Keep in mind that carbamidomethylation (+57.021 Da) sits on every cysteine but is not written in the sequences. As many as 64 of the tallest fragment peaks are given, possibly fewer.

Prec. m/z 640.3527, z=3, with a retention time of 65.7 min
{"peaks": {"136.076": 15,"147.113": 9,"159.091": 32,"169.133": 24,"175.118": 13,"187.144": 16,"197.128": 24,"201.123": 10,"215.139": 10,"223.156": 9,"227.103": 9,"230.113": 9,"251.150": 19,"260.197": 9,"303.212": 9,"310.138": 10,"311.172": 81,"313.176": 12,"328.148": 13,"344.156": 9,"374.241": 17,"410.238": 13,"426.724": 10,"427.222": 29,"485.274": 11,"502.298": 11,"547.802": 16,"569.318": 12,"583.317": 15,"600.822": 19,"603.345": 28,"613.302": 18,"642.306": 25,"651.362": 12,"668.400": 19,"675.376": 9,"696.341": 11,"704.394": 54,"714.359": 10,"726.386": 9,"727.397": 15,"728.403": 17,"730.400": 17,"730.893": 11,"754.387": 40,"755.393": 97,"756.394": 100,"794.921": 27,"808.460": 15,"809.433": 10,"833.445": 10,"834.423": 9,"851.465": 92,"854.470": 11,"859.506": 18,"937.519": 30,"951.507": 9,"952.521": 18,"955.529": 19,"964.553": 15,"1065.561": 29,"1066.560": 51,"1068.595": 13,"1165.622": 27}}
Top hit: KLPETVWTIFTTQNIK
Confidence in the match: 90%
Also possible: none
Modifications: none
Theoretical neutral mass: 1918.0564 Da
Precursor error: -10.5 ppm
Cleavages seen: 12 of 15
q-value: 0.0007
Order taken from the database: K1-E4
Fragment ions: 851.465 is y7, 704.394 is y6, 159.091 is imm. W, 937.519 is b8-H2O, 603.345 is y5, 668.400 is b6, 955.529 is b8, 613.302 is PETVW internal, 374.241 is y3, 964.553 is y8, 328.148 is PET internal, 1068.595 is b9, 569.318 is b5, 651.362 is b6-NH3, 502.298 is y4, 485.274 is y4-NH3, 854.470 is b7, 310.138 is PET-H2O internal, 833.445 is y7-H2O, 834.423 is y7-NH3, 147.113 is y1, 344.156 is TQN internal, 260.197 is y2, 726.386 is y12++

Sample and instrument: Origin (species): Verticillium dahliae JR2. Sample details: strain: JR2; material: mycelium; medium: simulated xylem medium (liquid); time: 2 days. Enzymatic digestion was performed using trypsin. Measured on Q Exactive HF (HCD).